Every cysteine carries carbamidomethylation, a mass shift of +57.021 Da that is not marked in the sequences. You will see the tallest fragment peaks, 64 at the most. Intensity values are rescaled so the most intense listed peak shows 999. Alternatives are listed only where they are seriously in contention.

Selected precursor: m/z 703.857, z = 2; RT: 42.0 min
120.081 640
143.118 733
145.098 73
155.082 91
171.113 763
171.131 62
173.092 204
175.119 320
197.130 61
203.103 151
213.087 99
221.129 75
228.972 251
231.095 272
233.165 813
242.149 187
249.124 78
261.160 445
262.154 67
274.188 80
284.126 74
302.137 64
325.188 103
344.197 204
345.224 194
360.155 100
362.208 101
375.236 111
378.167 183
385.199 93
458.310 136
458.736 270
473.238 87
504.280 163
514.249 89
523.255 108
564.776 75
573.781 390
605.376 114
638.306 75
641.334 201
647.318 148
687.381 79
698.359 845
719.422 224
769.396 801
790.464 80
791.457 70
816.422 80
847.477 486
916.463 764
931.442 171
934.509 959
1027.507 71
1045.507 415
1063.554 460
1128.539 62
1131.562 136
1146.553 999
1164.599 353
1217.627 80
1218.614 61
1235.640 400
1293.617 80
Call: LFTEFAGHELSR - 0.99
Modifications: none
Chemical formula: C64H95N17O19
Calculated monoisotopic mass: 1405.6990 Da
Intensity explained: 54%
Bonds covered: 11 of 11
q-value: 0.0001
Neutral mass: 1405.699 Da
Assigned peaks:
120.081 F immonium
175.119 y1
221.129 internal FT-CO
233.165 a2
249.124 internal FT
261.160 b2
262.154 y2
344.197 b3-H2O
360.155 internal FTE-H2O
362.208 b3
375.236 y3
378.167 internal FTE
385.199 y7²⁺
458.736 y8²⁺
473.238 b4-H2O
504.280 y4
514.249 y9-H2O²⁺
523.255 y9²⁺
564.776 y10-H2O²⁺
573.781 y10²⁺
641.334 y5
647.318 y11²⁺
698.359 y6
769.396 y7
916.463 y8
1027.507 y9-H2O
1045.507 y9
1128.539 y10-H2O
1146.553 y10
1293.617 y11
Likely also present: AVATESGANFIAVR (2+), giving b2 171.113, b3 242.149, y2 274.188, y3 345.224, y4 458.310, y5 605.376, y6 719.422, y8 847.477, y9 934.509, y10 1063.554, y11 1164.599, y12 1235.640

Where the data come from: Sample conditions: organism: Metallosphaera javensis; material: whole cells; treatment: none (host monoculture). The digest was prepared with trypsin. Which instrument and fragmentation? Orbitrap Exploris 480 and HCD.